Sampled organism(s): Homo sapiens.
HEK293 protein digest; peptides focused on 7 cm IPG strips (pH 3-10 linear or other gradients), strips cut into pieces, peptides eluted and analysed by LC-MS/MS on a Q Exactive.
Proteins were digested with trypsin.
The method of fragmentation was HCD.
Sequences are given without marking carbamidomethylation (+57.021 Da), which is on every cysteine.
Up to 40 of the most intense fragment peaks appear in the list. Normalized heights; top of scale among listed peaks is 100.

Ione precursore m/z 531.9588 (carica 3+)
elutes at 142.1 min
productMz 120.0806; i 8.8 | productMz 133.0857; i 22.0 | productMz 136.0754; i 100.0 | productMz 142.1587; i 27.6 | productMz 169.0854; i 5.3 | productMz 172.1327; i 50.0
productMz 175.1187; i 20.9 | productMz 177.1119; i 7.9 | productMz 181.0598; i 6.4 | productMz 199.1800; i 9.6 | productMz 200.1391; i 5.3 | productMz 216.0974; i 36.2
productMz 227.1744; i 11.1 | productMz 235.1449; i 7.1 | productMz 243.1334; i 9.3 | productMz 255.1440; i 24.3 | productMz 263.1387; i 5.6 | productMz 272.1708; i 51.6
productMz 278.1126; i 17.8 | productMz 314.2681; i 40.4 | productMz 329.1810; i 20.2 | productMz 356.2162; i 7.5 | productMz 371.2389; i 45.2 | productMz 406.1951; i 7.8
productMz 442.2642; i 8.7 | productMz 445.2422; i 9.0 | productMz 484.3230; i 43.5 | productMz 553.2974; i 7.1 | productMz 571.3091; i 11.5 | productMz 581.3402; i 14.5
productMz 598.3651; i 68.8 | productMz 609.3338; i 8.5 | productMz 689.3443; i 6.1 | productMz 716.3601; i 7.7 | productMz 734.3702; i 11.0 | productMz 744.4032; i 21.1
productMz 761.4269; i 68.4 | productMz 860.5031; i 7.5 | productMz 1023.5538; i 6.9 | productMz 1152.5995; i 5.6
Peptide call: SQLLQ(deam)YVYNLVPR 0.99
Modifications: deamidation on Q5
Elemental formula: C74H116N18O21
Theoretical neutral mass: 1592.8562 Da
Precursor mass error: -1.0 ppm
Share of listed intensity explained: 77%
Protein's organism: Homo sapiens
Measured neutral mass: 1592.855 Da
Order taken from the database: S1-Q2
Fragment annotation:
imm(Y): 136.0754
y1: 175.1187
int LL-28: 199.1800
b2: 216.0974
int LL: 227.1744
int YV-28: 235.1449
int LQ(deam): 243.1334
y2-17: 255.1440
int YV: 263.1387
y2: 272.1708
int YN: 278.1126
b3: 329.1810
int LLQ(deam): 356.2162
y3: 371.2389
int LQ(deam)Y: 406.1951
b4: 442.2642
y4: 484.3230
b5-18: 553.2974
b5: 571.3091
y5-17: 581.3402
y5: 598.3651
b6-18: 716.3601
b6: 734.3702
y6-17: 744.4032
y6: 761.4269
y7: 860.5031
y8: 1023.5538
y9: 1152.5995